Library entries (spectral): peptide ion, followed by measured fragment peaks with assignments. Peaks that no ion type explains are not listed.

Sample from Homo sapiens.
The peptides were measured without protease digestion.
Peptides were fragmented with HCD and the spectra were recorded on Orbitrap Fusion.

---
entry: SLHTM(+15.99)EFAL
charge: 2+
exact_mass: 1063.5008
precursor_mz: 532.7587
mz: [84.044, 86.096, 102.055, 110.071, 120.081, 132.102, 173.129, 183.113, 185.129, 201.124, 203.139, 219.113, 221.104, 239.114, 277.085, 320.172, 338.183, 350.207, 358.157, 421.220, 431.692, 439.231, 458.205, 467.211, 515.194, 523.754, 568.256, 586.266, 651.309, 687.313, 697.293, 715.307, 798.376, 834.382, 844.367, 862.376, 869.410, 905.419, 915.398, 933.413]
intensity: [96, 999, 94, 237, 589, 682, 160, 29, 47, 59, 306, 54, 24, 49, 25, 65, 110, 27, 65, 41, 118, 91, 63, 472, 30, 80, 52, 105, 45, 48, 43, 304, 38, 61, 49, 443, 33, 27, 31, 745]
ann: ["imm E-H2O", "imm L/I", "imm E", "imm H", "imm F", "y1", "a2", "b2-H2O", "y2-H2O", "b2", "y2", "FA internal", "HT-H2O internal", "HT internal", "M(+15.99)E internal", "b3-H2O", "b3", "y3", "b6++", "b4-H2O", "b7++", "b4", "b8-H2O++", "b8++", "HTM(+15.99)E internal", "prec-H2O++", "b5-H2O", "b5", "b6-CH4SO", "a6", "b6-H2O", "b6", "b7-CH4SO", "a7", "b7-H2O", "b7", "b8-CH4SO", "a8", "b8-H2O", "b8"]
Confidence: confident

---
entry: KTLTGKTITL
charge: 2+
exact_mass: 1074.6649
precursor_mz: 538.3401
mz: [84.081, 86.096, 101.107, 132.102, 212.139, 213.123, 215.139, 230.150, 233.150, 269.161, 287.171, 316.187, 343.234, 388.219, 400.256, 413.263, 426.271, 444.282, 463.787, 465.282, 472.793, 473.308, 483.292, 501.303, 529.335, 614.386, 629.398, 632.397, 712.434, 715.434, 730.445, 733.444, 815.533, 825.517, 828.518, 843.529, 846.529, 929.564, 947.576]
intensity: [999, 275, 69, 91, 38, 34, 133, 64, 232, 36, 103, 30, 26, 59, 69, 16, 41, 41, 30, 38, 48, 19, 96, 157, 140, 69, 68, 59, 26, 95, 51, 108, 16, 30, 19, 96, 147, 38, 165]
ann: ["imm K-NH3", "imm L/I", "a1", "y1", "b2-H2O", "b2-NH3", "y2-H2O", "b2", "y2", "TGK-H2O internal", "TGK internal", "TLT internal", "b3", "TGKT internal", "LTGK internal", "b8-H2O++", "b4-H2O", "b4", "b9-H2O++", "y9-H2O++", "b9++", "a5", "b5-H2O", "b5", "prec-H2O++", "y6-H2O", "b6", "y6", "b7-H2O", "y7-H2O", "b7", "y7", "a8", "b8-H2O", "y8-H2O", "b8", "y8", "y9-H2O", "y9"]
Confidence: confident

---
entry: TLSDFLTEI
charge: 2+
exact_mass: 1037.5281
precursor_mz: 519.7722
mz: [84.044, 86.096, 102.055, 120.081, 132.102, 187.144, 197.129, 201.124, 203.067, 203.103, 213.087, 215.139, 231.098, 233.165, 235.108, 243.134, 261.145, 261.160, 263.103, 284.161, 298.140, 302.172, 316.151, 344.181, 350.135, 362.193, 399.188, 417.200, 463.220, 475.277, 536.272, 546.257, 564.268, 659.342, 677.352, 760.389, 778.399, 889.432, 907.441]
intensity: [176, 999, 261, 319, 691, 565, 251, 17, 45, 92, 57, 232, 161, 45, 43, 361, 138, 23, 34, 16, 19, 21, 29, 24, 91, 140, 35, 35, 30, 28, 21, 75, 63, 53, 58, 48, 28, 37, 40]
ann: ["imm E-H2O", "imm L/I", "imm E", "imm F", "y1", "a2", "b2-H2O", "LS internal", "SD internal", "TE-CO internal", "TE-H2O internal", "b2", "TE internal", "FL-CO internal", "DF-CO internal", "y2-H2O", "y2", "FL internal", "DF internal", "b3-H2O", "LSD-H2O internal", "b3", "LSD internal", "y3-H2O", "SDF internal", "y3", "b4-H2O", "b4", "LSDF internal", "y4", "a5", "b5-H2O", "b5", "b6-H2O", "b6", "b7-H2O", "b7", "b8-H2O", "b8"]
Confidence: confident

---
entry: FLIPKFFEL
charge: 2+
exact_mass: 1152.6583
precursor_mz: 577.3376
mz: [84.044, 84.081, 86.096, 120.081, 132.102, 226.155, 233.165, 243.134, 249.124, 261.146, 261.160, 267.149, 276.171, 277.118, 295.144, 339.239, 373.224, 374.244, 390.719, 408.214, 423.240, 424.187, 486.308, 511.790, 520.292, 552.283, 555.284, 568.330, 568.836, 649.335, 683.377, 746.460, 762.419, 780.429, 1022.571]
intensity: [11, 59, 263, 434, 124, 151, 563, 71, 15, 27, 594, 51, 13, 27, 34, 22, 117, 214, 16, 10, 14, 36, 28, 35, 59, 19, 14, 16, 16, 126, 40, 12, 82, 999, 92]
ann: ["imm E-H2O", "imm K-NH3", "imm L/I", "imm F", "y1", "PK internal", "a2", "y2-H2O", "FE-CO internal", "y2", "b2", "FF-CO internal", "KF internal", "FE internal", "FF internal", "IPK internal", "PKF internal", "b3", "y6++", "y3", "KFF internal", "FFE internal", "IPKF internal", "b8++", "PKFF internal", "KFFE internal", "y4", "prec-H2O++", "prec-H2O++ isotope", "PKFFE internal", "y5", "b6", "y6-H2O", "y6", "b8"]
Confidence: confident

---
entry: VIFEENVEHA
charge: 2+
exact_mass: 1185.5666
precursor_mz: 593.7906
mz: [86.096, 102.055, 110.071, 120.081, 185.165, 186.124, 209.104, 213.160, 214.119, 226.083, 227.114, 233.165, 241.082, 244.093, 249.098, 249.124, 259.092, 261.160, 267.109, 277.119, 325.151, 338.146, 343.161, 355.125, 356.157, 360.228, 373.136, 406.162, 455.225, 472.205, 480.222, 487.715, 489.272, 520.205, 544.257, 549.267, 569.269, 584.787, 585.280, 618.313, 680.301, 698.310, 809.342, 827.353, 831.426, 956.411, 957.401, 974.421, 1087.506]
intensity: [266, 16, 128, 227, 609, 16, 37, 383, 12, 12, 230, 29, 18, 28, 47, 89, 17, 14, 47, 98, 15, 62, 20, 31, 90, 49, 21, 26, 47, 16, 10, 217, 25, 28, 23, 20, 79, 20, 45, 17, 38, 170, 40, 207, 13, 30, 20, 999, 37]
ann: ["imm L/I", "imm E", "imm H", "imm F", "a2", "NV-CO internal", "y2-H2O", "b2", "NV internal", "EN-H2O internal", "y2", "IF-CO internal", "EE-H2O internal", "EN internal", "EH-H2O internal", "FE-CO internal", "EE internal", "IF internal", "EH internal", "FE internal", "ENV-H2O internal", "y3-H2O", "ENV internal", "EEN-H2O internal", "y3", "b3", "EEN internal", "FEE internal", "y4", "EENV internal", "NVEH internal", "y8++", "b4", "FEEN internal", "y9++", "b9++", "y5", "prec-H2O++", "prec-NH3++", "b5", "y6-H2O", "y6", "y7-H2O", "y7", "b7", "y8-H2O", "y8-NH3", "y8", "y9"]
Confidence: confident

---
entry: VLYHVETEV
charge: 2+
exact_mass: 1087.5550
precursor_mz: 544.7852
mz: [84.044, 86.096, 102.055, 110.071, 118.086, 136.076, 185.165, 203.103, 209.140, 213.087, 213.160, 229.118, 231.098, 237.135, 247.129, 273.135, 301.130, 330.166, 348.174, 366.178, 400.198, 414.214, 477.240, 485.287, 486.246, 513.282, 529.240, 535.779, 584.356, 612.350, 713.399, 741.392, 824.429, 842.439, 858.399, 876.409, 953.472, 971.481, 989.491]
intensity: [285, 771, 373, 558, 955, 219, 377, 56, 107, 49, 228, 386, 138, 169, 70, 110, 363, 45, 96, 53, 238, 161, 174, 189, 408, 314, 98, 261, 88, 238, 40, 376, 255, 367, 58, 253, 248, 999, 79]
ann: ["imm E-H2O", "imm L/I", "imm E", "imm H", "y1", "imm Y", "a2", "ET-CO internal", "HV-CO internal", "ET-H2O internal", "b2", "y2-H2O", "ET internal", "HV internal", "y2", "YH-CO internal", "YH internal", "y3-H2O", "y3", "HVE internal", "YHV internal", "LYH internal", "b8-H2O++", "a4", "b8++", "b4", "YHVE internal", "prec-H2O++", "a5", "b5", "a6", "b6", "b7-H2O", "b7", "y7-H2O", "y7", "b8-H2O", "b8", "y8"]
Confidence: confident